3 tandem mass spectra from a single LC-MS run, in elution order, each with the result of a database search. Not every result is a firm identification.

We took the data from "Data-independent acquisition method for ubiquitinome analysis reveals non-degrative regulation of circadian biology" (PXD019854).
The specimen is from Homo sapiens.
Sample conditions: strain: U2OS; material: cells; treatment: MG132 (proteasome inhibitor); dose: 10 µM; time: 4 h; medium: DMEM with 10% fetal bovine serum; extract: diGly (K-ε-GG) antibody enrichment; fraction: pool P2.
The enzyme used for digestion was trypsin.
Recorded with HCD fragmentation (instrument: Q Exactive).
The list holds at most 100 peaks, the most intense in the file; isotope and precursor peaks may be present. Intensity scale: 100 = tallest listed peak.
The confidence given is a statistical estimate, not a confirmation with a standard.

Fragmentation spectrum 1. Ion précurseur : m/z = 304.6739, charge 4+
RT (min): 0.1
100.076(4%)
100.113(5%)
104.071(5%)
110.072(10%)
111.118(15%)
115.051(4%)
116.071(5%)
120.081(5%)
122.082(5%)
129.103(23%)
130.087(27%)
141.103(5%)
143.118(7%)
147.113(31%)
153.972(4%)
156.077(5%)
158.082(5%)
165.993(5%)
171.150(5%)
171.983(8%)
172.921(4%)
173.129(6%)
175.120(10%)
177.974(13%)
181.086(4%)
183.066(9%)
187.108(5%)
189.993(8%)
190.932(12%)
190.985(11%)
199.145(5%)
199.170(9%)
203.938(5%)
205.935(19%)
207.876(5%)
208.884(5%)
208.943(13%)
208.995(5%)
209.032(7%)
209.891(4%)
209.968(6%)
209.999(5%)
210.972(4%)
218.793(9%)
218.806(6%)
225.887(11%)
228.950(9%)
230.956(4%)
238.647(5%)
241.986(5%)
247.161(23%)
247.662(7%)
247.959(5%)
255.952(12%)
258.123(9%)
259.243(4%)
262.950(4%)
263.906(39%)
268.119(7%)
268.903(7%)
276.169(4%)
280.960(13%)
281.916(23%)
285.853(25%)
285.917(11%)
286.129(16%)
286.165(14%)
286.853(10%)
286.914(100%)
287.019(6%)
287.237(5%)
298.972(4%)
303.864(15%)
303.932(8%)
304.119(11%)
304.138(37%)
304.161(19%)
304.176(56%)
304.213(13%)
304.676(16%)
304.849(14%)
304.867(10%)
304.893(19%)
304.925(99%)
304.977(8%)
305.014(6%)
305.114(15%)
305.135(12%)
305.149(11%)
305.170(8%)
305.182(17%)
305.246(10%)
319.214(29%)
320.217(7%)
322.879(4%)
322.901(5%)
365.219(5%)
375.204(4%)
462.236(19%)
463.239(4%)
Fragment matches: no assignments
Rank 1: unidentified
Precursor neutral mass: 1214.666 Da

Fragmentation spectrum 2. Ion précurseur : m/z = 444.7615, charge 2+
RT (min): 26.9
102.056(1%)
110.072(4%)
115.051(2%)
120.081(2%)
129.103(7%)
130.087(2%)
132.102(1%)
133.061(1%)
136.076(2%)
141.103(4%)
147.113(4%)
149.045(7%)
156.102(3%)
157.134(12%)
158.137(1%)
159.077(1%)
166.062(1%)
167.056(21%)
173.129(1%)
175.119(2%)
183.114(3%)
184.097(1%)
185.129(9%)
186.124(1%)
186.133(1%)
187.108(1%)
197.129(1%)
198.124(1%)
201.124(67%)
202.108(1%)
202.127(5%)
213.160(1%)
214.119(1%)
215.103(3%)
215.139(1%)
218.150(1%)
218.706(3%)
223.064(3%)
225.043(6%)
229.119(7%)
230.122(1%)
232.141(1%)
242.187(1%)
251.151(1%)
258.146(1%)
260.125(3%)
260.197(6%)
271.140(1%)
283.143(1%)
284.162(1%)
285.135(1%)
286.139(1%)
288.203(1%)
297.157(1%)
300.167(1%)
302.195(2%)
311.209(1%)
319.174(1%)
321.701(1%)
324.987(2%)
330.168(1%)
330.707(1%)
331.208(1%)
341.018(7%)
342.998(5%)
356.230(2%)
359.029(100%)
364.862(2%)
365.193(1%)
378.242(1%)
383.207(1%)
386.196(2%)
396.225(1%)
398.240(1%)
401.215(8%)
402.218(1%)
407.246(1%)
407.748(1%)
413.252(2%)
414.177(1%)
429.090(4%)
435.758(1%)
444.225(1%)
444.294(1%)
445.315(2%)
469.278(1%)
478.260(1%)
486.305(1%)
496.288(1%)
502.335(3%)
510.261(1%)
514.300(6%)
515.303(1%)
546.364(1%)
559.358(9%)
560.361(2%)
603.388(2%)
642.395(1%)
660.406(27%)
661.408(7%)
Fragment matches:
ion	m/z
y1-H2O	129.10
y1-NH3	130.09
y1	147.11
a2	201.12
a2 isotope	202.13
b2	229.12
b2 isotope	230.12
y2-H2O	242.19
y2	260.20
y5-H2O²⁺	321.70
b3	330.17
y5²⁺	330.71
y5²⁺ isotope	331.21
y6-H2O²⁺	378.24
int(TGK[+114.0429]-H2O)	383.21
int(TGK[+114.0429])	401.22
int(TGK[+114.0429]) isotope	402.22
int(GK[+114.0429]L)	413.25
prec-H2O²⁺	435.76
y3	502.34
int(ITGK[+114.0429])	514.30
int(ITGK[+114.0429]) isotope	515.30
y4	559.36
y4 isotope	560.36
y5-H2O	642.40
y5	660.41
y5 isotope	661.41
Rank 1: DITGK[+114.0429]LK - 0.90
PTMs: a diglycine remnant of ubiquitin on K5
Calculated mass: 887.5076 Da
Bonds covered: 5 of 6
Precursor neutral mass: 887.508 Da

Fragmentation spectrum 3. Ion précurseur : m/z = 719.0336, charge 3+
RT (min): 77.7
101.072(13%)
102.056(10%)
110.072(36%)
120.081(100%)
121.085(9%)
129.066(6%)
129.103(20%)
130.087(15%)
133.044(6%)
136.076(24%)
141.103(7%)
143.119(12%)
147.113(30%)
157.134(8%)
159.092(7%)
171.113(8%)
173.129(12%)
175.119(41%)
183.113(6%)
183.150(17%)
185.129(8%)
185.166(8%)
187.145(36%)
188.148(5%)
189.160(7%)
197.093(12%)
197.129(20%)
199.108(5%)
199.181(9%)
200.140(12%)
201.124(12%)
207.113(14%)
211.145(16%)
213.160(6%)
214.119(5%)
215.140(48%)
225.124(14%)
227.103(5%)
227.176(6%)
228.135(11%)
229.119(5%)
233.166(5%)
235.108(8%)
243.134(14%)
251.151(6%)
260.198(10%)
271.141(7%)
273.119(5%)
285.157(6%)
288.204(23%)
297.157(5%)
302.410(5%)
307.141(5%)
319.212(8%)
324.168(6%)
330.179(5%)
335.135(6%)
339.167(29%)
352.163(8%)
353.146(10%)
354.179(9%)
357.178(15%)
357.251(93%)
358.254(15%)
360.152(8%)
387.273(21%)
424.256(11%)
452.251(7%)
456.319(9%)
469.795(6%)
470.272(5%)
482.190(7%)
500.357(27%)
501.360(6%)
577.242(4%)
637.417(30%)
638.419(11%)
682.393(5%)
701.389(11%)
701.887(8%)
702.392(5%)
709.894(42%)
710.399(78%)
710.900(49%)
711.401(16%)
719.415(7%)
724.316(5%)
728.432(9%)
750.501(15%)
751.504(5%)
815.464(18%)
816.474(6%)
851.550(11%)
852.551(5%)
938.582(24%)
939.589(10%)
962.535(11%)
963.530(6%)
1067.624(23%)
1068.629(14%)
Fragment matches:
ion	m/z
a1	102.06
imm F	120.08
imm F isotope	121.09
y1-H2O	129.10
y1-NH3	130.09
imm C(cam)	133.04
y1	147.11
a2	215.14
b2-H2O	225.12
b2	243.13
y2	260.20
int(SNA)	273.12
int(NAV)	285.16
b3-H2O	339.17
b3	357.18
y3	357.25
y3 isotope	358.25
int(SSNA)	360.15
b4-H2O	452.25
y4	456.32
int(NIK[+114.0429])	470.27
int(K[+114.0429]SC[+57.0215]S)	577.24
y7	728.43
y8	815.46
y8 isotope	816.47
y9	962.54
y9 isotope	963.53
Rank 1: ELNIK[+114.0429]SC[+57.0215]SFFSSNAVPLK - 0.99
PTMs: a diglycine remnant of ubiquitin on K5 and carbamidomethylation on C7
Calculated mass: 2154.0779 Da
Bonds covered: 9 of 17
Precursor neutral mass: 2154.079 Da